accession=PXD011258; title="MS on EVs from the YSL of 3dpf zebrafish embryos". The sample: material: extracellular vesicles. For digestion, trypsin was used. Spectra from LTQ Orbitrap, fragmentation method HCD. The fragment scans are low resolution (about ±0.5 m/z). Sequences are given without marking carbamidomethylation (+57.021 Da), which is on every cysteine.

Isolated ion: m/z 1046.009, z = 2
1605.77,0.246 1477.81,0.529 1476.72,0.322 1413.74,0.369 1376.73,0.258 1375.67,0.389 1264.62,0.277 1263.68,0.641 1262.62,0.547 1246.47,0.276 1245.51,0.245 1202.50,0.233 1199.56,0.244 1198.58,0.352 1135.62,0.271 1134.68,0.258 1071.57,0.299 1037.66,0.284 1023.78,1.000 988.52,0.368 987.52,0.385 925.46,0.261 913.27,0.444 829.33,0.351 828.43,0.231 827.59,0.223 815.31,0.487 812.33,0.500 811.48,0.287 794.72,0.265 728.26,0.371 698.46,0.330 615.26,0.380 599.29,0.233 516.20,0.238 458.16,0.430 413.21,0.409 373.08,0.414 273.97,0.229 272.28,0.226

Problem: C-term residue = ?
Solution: Lysine, written K.

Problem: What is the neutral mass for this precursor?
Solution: The value is 2090.003 Da, the product of (m/z − 1.00728) and 2.

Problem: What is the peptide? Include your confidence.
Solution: VSADLETIQM(ox)TASLAMHEK
Chance of being right: 98%

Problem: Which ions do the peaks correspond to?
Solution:
- 413.21: y3
- 728.26: y6
- 815.31: y7
- 987.52: y9
- 1134.68: y10
- 1262.62: y11
- 1375.67: y12
- 1476.72: y13
- 1605.77: y14
- 373.08: b4
- 829.33: b8
- 1245.51: y11-NH3
- 811.48: b8-H2O
- 615.26: y5 or b6
- 1376.73: y12 iso1

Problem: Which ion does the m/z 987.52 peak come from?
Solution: m/z 987.52 is due to y9, that is, the last 9 residues (TASLAMHEK), charge 1+.